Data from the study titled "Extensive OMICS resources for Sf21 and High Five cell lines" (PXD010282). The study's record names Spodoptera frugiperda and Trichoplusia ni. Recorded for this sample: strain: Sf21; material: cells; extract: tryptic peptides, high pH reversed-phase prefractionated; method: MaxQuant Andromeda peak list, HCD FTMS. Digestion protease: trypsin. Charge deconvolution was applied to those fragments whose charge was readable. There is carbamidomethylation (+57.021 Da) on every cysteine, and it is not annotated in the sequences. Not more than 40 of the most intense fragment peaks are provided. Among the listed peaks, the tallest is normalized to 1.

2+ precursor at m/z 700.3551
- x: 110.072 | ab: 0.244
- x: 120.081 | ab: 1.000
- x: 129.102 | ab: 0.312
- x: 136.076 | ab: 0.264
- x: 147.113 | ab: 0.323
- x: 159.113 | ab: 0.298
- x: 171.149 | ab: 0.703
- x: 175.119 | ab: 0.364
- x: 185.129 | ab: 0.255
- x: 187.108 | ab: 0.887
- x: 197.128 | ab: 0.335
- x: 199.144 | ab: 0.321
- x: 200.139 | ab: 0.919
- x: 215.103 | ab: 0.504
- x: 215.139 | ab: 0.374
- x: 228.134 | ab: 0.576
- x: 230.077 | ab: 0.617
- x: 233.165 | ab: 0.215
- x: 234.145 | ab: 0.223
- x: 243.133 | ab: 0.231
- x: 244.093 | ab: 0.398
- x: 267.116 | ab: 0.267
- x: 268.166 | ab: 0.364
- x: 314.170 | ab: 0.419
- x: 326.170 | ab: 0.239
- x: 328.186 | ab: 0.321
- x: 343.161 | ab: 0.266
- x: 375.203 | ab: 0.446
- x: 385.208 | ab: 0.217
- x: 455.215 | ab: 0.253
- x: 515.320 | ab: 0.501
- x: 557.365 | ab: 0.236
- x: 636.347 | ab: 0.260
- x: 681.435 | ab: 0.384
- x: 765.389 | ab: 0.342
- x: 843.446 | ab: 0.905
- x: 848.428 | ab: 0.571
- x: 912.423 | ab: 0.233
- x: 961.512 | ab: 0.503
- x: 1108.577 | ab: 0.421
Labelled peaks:
m/z 175.119: y1
m/z 636.347: y5
m/z 765.389: y6
m/z 912.423: y7
m/z 228.134: b2
m/z 375.203: b3
m/z 848.428: y7-CH4SO
m/z 961.512: y8-CH4SO
m/z 1108.577: y9-CH4SO
m/z 200.139: a2
m/z 120.081: Imm-F
Putative peptide: NLFIM[Oxidation]EAVW[Trp->Kynurenin]TR (0.85); or something unlisted (0.15)
Mods: oxidation on M5 and oxidation to kynurenine on W9
Calculated monoisotopic mass: 1398.6966 Da
Error: -0.7 ppm
Matched intensity: 34%
Residues whose order the peaks leave open: N1-L2, A7-T10